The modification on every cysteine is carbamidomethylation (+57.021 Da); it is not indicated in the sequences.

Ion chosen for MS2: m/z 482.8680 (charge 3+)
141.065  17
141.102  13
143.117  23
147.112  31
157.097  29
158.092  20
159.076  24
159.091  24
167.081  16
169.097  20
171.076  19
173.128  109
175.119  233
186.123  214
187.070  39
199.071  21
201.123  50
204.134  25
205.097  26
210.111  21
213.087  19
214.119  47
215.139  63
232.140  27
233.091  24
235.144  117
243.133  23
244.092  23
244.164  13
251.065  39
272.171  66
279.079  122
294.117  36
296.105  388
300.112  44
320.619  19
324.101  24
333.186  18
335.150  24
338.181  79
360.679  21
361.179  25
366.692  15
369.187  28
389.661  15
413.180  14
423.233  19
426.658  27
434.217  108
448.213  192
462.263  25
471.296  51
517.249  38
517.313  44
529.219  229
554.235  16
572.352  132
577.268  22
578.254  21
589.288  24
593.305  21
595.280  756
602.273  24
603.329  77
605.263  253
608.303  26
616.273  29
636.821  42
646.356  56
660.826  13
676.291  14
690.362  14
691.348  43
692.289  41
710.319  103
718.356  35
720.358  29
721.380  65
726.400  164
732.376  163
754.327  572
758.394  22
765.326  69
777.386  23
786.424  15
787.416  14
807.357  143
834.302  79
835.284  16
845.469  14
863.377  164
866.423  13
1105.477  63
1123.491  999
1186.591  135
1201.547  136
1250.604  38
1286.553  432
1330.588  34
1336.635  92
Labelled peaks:
ion	m/z
y1 +R	175.119
y3 +GE	361.179
y4 +S	448.213
y5 +F	595.280
y7 +PN(+0.98)	807.357
y9 +CR	1123.491
y10 +Y	1286.553
b2 +CY	324.101
b4²⁺ +CR	320.619
b6²⁺ +PN(+0.98)	426.658
y1-NH3	158.092
y5-H2O	577.268
y5-NH3	578.254
y9-H2O	1105.477
b6-H2O	834.302
b6-NH3	835.284
a2	296.105
int GE-CO	159.076
int GE	187.070
int PN(+0.98)	213.087
int RPN(+0.98)	369.187
int CRPN(+0.98)	529.219
Assignment: CYCRPN(+0.98)FSGER (very high)
Chemical formula: C59H87N19O20S2; Calculated mass: 1445.5816 Da; Mass error: +0.4 ppm; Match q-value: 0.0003; Protein match: Laminin subunit alpha-5 (LAMA5, O15230); Position in protein: 447-457; Species: Homo sapiens; Stretches of unproven order: C3-R4, P5-N6, G9-E10

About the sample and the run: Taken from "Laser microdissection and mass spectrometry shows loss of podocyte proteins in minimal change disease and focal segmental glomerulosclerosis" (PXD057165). organism=Homo sapiens. The sample: material: kidney glomeruli (laser-microdissected, FFPE biopsy); clinical group: membranous nephropathy. Proteolytic enzyme: trypsin. The mass spectrometer used for acquisition was Q Exactive.